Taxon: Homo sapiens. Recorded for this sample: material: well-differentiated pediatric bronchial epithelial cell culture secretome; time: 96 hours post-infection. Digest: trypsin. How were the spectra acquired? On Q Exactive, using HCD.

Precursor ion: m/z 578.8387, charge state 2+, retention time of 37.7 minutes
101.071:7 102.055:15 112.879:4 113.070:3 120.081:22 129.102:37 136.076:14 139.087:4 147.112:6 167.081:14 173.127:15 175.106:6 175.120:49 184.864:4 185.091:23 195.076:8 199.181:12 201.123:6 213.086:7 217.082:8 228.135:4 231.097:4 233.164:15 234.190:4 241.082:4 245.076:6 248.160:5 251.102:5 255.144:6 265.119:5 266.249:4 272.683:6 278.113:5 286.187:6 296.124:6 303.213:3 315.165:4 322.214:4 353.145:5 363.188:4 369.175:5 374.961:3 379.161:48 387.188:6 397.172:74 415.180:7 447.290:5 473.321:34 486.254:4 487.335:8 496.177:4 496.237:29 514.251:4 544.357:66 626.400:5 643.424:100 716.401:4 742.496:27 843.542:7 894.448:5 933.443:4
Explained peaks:
y1: 175.120
y2: 303.213
y4: 473.321
y5: 544.357
y5++: 272.683
y6: 643.424
y6++: 322.214
y7: 742.496
y8: 843.542
b2: 213.086
b4: 415.180
b5: 514.251
y2-NH3: 286.187
y6-NH3: 626.400
b2-H2O: 195.076
b3-H2O: 296.124
b4-H2O: 397.172
b5-H2O: 496.237
a2: 185.091
a4: 387.188
a5: 486.254
int. TV-CO: 173.127
int. TV: 201.123
int. VAG: 228.135
imm(Q): 101.071
Interpretation: (pyro)-QTTTVVAGIKR (confidence 0.99)
Elemental formula: C50H89N15O16 | Cleavages seen: 8 of 10 | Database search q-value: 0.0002 | From protein: Prominin-1 (PROM1, O43490) | Taxon: Homo sapiens | Measured neutral mass: 1155.663 Da | Order not shown by the fragments: Q1-T2, G8-I9